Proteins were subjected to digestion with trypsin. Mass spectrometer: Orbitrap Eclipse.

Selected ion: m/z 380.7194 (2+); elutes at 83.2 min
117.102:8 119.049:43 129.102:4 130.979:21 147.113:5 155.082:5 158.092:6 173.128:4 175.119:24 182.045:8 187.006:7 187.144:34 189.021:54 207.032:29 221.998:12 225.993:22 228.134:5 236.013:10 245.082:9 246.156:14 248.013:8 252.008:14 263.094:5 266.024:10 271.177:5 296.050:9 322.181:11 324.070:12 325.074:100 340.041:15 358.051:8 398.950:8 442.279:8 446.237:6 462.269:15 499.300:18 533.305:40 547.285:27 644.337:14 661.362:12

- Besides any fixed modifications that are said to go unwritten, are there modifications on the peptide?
  The answer is no.

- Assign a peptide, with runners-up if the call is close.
  1. VQASSLR [almost certain]

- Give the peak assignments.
  y1-NH3 (158.092); y1 (175.119); b2 (228.134); a3 (271.177); y6-H2O^2 (322.181); y4 (462.269); y5 (533.305); y6-NH3 (644.337); y6 (661.362)

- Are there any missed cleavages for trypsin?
  None were missed.

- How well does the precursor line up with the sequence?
  With a calculated m/z of 380.7192, the error comes to +0.5 ppm.